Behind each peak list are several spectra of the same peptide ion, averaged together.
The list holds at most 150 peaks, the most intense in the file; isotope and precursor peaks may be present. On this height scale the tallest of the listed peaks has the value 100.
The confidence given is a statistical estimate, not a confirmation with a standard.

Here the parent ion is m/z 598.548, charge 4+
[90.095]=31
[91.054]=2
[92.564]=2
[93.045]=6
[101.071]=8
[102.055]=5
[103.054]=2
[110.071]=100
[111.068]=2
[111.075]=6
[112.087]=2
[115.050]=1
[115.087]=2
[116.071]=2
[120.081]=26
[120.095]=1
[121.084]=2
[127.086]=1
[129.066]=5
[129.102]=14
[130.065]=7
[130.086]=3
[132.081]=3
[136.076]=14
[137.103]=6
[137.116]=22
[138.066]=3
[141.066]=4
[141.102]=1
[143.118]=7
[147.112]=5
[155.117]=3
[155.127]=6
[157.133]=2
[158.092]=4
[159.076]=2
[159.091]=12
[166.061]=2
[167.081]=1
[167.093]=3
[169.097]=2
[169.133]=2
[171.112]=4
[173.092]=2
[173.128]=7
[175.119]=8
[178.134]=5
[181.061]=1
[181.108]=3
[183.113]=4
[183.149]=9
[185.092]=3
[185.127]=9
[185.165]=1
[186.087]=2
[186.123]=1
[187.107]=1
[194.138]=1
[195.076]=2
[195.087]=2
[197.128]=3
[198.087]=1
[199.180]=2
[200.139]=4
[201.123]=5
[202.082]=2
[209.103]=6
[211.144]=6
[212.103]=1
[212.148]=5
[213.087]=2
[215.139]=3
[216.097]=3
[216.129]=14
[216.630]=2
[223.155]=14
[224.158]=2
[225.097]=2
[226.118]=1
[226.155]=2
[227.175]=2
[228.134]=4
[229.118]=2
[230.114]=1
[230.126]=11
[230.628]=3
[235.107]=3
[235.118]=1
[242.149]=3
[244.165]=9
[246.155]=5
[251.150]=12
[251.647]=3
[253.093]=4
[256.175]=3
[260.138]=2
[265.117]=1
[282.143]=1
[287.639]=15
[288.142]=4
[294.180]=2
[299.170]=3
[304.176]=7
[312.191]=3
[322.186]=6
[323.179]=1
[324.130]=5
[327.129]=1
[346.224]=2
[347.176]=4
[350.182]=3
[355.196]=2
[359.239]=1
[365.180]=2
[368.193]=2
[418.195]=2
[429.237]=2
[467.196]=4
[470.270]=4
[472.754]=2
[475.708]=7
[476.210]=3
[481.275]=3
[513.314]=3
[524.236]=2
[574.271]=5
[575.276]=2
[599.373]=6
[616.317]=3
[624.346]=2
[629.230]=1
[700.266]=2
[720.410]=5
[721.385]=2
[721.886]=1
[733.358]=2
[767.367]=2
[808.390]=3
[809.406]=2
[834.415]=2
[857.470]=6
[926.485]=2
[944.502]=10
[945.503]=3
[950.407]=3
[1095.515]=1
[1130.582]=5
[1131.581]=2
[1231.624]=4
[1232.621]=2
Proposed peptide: HIAHDFNDPLTWSHNR[Label:13C(6)15N(4)]VEGK[Label:13C(6)15N(2)]
Chance of being right: 0.99
Mods: a heavy SILAC label on R16 and a heavy SILAC label on K20
Calculated mass: 2390.1635 Da
From protein: Chaperone protein HtpG (htpG, P0A6Z3)
Peak assignments: immonium E (102.055) | immonium H (110.071) | immonium H isotope (111.075) | immonium F (120.081) | immonium F isotope (121.084) | y1-H2O (137.116) | y1 (155.127) | int. IA-CO (157.133) | immonium W (159.091) | int. AH-CO (181.108) | int. PL-CO (183.149) | int. DP-CO (185.092) | int. IA (185.127) | y2-H2O (194.138) | int. LT-H2O (197.128) | int. VE-CO (201.123) | int. AH (209.103) | int. PL (211.144) | int. DP (213.087) | int. LT (215.139) | a2 (223.155) | a2 isotope (224.158) | int. SH (225.097) | int. VE (229.118) | b4++ (230.126) | b4++ isotope (230.628) | b2 (251.150) | int. HD (253.093) | b5++ (287.639) | b5++ isotope (288.142) | int. PLT-H2O (294.180) | b3-H2O (304.176) | int. PLT (312.191) | b3 (322.186) | y3-H2O (323.179) | int. AHD (324.130) | int. NDP (327.129) | b7++ (418.195) | y7++ (429.237) | b8-NH3++ (467.196) | y8++ (472.754) | b8++ (475.708) | b8++ isotope (476.210) | b9++ (524.236) | b5 (574.271) | b5 isotope (575.276) | y10++ (616.317) | y6 (720.410) | y12++ (721.385) | y12++ isotope (721.886) | y7 (857.470) | y8-H2O (926.485) | y8 (944.502) | y8 isotope (945.503) | b8 (950.407) | y9 (1130.582) | y9 isotope (1131.581) | y10 (1231.624) | y10 isotope (1232.621)

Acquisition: The sample was sourced from Escherichia coli. Fragmentation type: HCD.